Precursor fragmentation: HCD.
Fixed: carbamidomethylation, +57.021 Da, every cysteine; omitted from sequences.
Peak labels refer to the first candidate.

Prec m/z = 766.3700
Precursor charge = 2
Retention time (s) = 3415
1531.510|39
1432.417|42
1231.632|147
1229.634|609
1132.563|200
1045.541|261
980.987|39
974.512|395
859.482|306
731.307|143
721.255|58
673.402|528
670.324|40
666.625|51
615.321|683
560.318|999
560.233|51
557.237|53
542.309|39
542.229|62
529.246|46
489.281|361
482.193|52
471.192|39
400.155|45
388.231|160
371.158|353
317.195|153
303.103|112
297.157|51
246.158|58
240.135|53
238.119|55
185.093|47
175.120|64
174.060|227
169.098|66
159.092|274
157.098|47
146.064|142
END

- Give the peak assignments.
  {"146.06": "a1", "157.10": "int PS-CO", "159.09": "immonium W", "174.06": "b1", "175.12": "y1", "185.09": "int PS", "246.16": "y2", "303.10": "b2", "317.20": "y3", "371.16": "int PSAD", "388.23": "y4", "400.16": "b3", "489.28": "y5", "542.31": "y6-H2O", "557.24": "int PSADW", "560.32": "y6", "615.32": "y12 2+", "670.32": "int PSADWL", "673.40": "y7", "859.48": "y8", "974.51": "y9", "1045.54": "y10", "1229.63": "y12"}

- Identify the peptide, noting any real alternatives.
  {"[+42.0106]-MEPSADWLATAAAR": "99%"}

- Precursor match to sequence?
  The m/z calculates to 766.3641, so the error is +7.7 ppm.